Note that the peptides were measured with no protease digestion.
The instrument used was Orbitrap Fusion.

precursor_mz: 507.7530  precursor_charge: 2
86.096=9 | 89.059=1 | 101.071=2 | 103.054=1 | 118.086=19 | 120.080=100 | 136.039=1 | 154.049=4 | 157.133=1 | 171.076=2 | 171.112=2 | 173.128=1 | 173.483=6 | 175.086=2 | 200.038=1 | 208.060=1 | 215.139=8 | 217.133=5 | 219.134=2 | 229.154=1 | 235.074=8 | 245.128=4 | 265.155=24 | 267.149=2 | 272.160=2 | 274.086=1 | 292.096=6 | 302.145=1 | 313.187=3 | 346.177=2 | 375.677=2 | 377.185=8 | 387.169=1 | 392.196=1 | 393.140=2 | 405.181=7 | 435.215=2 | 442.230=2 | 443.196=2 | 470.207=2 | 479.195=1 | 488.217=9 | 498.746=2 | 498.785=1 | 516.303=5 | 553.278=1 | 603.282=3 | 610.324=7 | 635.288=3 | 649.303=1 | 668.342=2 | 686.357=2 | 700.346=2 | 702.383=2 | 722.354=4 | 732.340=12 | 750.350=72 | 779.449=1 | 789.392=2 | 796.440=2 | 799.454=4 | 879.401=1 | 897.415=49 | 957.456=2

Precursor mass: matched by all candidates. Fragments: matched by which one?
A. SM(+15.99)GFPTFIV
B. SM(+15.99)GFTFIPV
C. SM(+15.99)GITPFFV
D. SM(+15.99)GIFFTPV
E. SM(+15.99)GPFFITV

C, that is, SM(+15.99)GITPFFV.

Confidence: secure
Interpreted peaks: y1 (118.086) | y2 (265.155) | y5 (610.324) | b2 (235.074) | b3 (292.096) | b4 (405.181) | b6 (603.282) | b7 (750.350) | b8 (897.415) | b2-CH4SO (171.076) | b3-H2O (274.086) | b4-H2O (387.169) | b5-CH4SO (442.230) | b5-H2O (488.217) | b7-H2O (732.340) | b8-H2O (879.401) | a4 (377.185) | a7 (722.354) | prec-H2O++ (498.746) | internal-GI (171.112) | internal-IT (215.139) | internal-PF-CO (217.133) | internal-PF (245.128) | internal-GIT (272.160) | internal-TPF (346.177) | internal-PFF (392.196) | imm L/I (86.096) | imm F (120.080)